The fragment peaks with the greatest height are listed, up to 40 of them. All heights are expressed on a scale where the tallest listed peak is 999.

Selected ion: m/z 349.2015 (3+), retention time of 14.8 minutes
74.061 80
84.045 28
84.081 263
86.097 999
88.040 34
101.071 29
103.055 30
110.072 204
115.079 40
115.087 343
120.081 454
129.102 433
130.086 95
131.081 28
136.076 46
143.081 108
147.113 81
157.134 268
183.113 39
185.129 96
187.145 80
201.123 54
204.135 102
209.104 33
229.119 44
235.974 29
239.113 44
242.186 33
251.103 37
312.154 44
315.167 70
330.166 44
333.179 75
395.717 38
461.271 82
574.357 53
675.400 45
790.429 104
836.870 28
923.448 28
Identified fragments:
m/z 74.061: y1^2
m/z 84.045: E-H2O immonium
m/z 84.081: K-NH3 immonium
m/z 86.097: L/I immonium
m/z 88.040: D immonium
m/z 115.087: a2
m/z 129.102: y1-H2O
m/z 130.086: y1-NH3
m/z 143.081: b2
m/z 147.113: y1
m/z 157.134: internal AL-CO
m/z 185.129: internal AL
m/z 201.123: internal LD-CO
m/z 204.135: y2
m/z 229.119: internal LD
m/z 242.186: internal IK
m/z 312.154: internal LDT-H2O
m/z 315.167: y3-H2O
m/z 330.166: internal LDT
m/z 333.179: y3
m/z 395.717: y7^2
m/z 461.271: y4
m/z 574.357: y5
m/z 675.400: y6
m/z 790.429: y7
Proposed peptides:
* AALDTIKEGK, high, 99%
PTMs: none
Calculated mass: 1044.5815 Da
Precursor mass error: +1.1 ppm
Cleavages seen: 8 of 9
Neutral mass: 1044.583 Da
Order not fixed by the main ion series: none

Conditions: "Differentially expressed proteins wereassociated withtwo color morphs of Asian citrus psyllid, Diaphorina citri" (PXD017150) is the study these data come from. Organism: Diaphorina citri. Protease used: trypsin. Note that the instrument was Q Exactive.